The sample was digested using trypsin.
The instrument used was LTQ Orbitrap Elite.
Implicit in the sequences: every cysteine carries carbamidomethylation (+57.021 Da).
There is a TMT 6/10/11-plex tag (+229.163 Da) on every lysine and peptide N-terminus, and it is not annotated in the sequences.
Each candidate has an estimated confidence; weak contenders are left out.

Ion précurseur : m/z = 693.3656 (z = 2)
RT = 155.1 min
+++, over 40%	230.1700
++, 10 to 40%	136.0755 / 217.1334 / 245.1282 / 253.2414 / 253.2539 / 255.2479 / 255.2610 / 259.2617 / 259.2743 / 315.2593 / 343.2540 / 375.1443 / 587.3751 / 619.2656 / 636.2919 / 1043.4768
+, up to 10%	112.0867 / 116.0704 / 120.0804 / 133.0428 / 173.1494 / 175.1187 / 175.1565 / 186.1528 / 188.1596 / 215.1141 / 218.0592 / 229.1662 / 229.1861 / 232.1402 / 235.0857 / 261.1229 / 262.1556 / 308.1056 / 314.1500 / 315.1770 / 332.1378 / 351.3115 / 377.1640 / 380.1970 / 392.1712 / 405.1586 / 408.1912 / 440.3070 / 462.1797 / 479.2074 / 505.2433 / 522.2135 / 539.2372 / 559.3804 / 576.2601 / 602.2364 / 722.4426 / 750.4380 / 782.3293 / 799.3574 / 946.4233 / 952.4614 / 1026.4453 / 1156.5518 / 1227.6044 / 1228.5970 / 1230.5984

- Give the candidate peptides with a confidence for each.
  1) LPFYPFCGR: firm

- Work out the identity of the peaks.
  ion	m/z
R-NH3 immonium	112.0867
F immonium	120.0804
C(cam) immonium	133.0428
Y immonium	136.0755
y1	175.1187
y2-NH3	215.1141
whole tag	230.1700
y2	232.1402
a1	315.2593
b1	343.2540
y3-NH3	375.1443
y3	392.1712
int. PFC	405.1586
int. PFY	408.1912
b2	440.3070
int. PFCG	462.1797
int. PFYP	505.2433
y4-NH3	522.2135
y4	539.2372
a3	559.3804
b3	587.3751
y5-NH3	619.2656
y5	636.2919
a4	722.4426
b4	750.4380
y6-NH3	782.3293
y6	799.3574
y7	946.4233
y8-NH3	1026.4453
y8	1043.4768

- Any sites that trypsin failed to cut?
  No, none.

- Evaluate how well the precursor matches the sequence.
  Calc. m/z 693.3655, error +0.1 ppm.

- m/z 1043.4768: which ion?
  m/z 1043.4768 corresponds to y8, i.e. the last 8 residues (PFYPFCGR), charge 1+.

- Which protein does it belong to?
  Vitellogenin (MGAL_10B083961, A0A8B6F3S5), residues 1085 to 1093.